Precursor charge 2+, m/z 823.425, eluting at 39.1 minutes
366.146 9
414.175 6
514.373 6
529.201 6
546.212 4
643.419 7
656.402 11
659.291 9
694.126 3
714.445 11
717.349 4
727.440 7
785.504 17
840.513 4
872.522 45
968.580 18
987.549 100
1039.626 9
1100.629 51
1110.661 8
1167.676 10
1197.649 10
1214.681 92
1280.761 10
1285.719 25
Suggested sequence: ASDSANLDSAAELLIR, high, 99%
Chemical formula: C68H116N20O27
Intensity explained: 75%
Cleavages seen: 8 of 15
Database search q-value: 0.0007
Precursor neutral mass: 1644.835 Da
Explained peaks: 514.373: y4 | 546.212: b6 | 643.419: y5 | 659.291: b7 | 714.445: y6 | 872.522: y8 | 987.549: y9 | 1100.629: y10 | 1197.649: y11-NH3 | 1214.681: y11 | 1285.719: y12

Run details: Origin (species): Arabidopsis thaliana. Proteolysis was carried out with trypsin. The mass spectrometer used for acquisition was Q Exactive.